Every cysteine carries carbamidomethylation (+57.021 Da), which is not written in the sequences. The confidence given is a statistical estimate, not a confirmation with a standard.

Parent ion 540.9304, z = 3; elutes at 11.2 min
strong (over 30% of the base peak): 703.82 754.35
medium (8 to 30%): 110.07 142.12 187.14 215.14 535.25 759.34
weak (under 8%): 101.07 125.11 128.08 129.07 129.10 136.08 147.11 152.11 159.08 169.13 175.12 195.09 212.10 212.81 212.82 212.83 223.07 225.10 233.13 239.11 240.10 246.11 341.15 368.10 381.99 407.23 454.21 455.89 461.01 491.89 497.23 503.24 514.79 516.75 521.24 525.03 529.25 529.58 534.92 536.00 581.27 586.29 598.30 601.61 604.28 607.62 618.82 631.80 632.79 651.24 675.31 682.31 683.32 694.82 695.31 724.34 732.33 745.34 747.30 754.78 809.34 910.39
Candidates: {"LTGSTERYDQSHAR": "very high"}
Modified residues: none; Intensity explained: 68%; Bond coverage: 8 of 13; Stretches of unproven order: R7-D9, Q10-A13
Assignments: 101.07 is immonium Q; 110.07 is immonium H; 136.08 is immonium Y; 159.08 is int(TG); 175.12 is y(1); 187.14 is a(2); 215.14 is b(2); 225.10 is int(SH); 246.11 is int(TGS); 503.24 is b(9)-18^2; 516.75 is y(8)^2; 534.92 is parent-18^3; 535.25 is parent-17^3; 581.27 is y(9)^2; 598.30 is y(5); 631.80 is y(10)^2; 675.31 is y(11)^2; 694.82 is y(12)-18^2; 695.31 is y(12)-18^2+i; 703.82 is y(12)^2; 745.34 is y(13)-18^2; 754.35 is y(13)^2

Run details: Taxon: Homo sapiens. Fragment ions were generated by HCD.